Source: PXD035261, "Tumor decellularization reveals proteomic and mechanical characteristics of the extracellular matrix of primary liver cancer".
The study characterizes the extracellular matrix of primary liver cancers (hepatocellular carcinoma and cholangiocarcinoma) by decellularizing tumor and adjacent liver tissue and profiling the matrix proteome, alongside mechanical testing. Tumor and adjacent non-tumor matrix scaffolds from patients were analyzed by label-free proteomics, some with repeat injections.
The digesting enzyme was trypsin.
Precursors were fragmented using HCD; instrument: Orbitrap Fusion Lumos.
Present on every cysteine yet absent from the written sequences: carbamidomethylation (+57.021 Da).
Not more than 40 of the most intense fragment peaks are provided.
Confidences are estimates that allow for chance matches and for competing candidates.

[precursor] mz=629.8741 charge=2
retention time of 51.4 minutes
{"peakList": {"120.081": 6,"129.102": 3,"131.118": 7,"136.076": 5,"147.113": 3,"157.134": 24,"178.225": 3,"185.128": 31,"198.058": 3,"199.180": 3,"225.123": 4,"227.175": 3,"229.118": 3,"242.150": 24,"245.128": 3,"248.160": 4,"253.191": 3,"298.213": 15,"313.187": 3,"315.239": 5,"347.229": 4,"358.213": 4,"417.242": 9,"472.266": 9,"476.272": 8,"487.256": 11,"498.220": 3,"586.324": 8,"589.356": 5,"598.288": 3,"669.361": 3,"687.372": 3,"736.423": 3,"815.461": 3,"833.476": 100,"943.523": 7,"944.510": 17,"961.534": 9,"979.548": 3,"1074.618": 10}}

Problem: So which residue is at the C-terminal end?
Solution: K (lysine).

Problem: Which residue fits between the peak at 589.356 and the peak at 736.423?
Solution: A residue mass of 147.068, that of phenylalanine (F), matches the observed gap of 147.067.

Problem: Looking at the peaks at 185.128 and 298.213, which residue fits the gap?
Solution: The gap amounts to 113.085; the matching residue is leucine or isoleucine (L/I) at residue mass 113.084.

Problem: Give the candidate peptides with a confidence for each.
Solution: ALLQPFLEVTK, probability 99%

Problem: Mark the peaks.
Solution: Imm-F = 120.081, y1-H2O+ = 129.102, y1+ = 147.113, a2+ = 157.134, b2+ = 185.128, internal LL-CO = 199.180, internal LL = 227.175, internal EV = 229.118, internal LQ = 242.150, internal PF = 245.128, y2+ = 248.160, b3+ = 298.213, y3+ = 347.229, internal PFL = 358.213, y7++ = 417.242, y8-H2O++ = 472.266, y4+ = 476.272, internal PFLE = 487.256, internal PFLEV = 586.324, y5+ = 589.356, internal PFLEVT = 687.372, y6+ = 736.423, y7-H2O+ = 815.461, y7+ = 833.476, y8-H2O+ = 943.523, y8-NH3+ = 944.510, y8+ = 961.534, y9+ = 1074.618

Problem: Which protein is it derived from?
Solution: L-xylulose reductase (DCXR, Q7Z4W1), residues 87 to 97.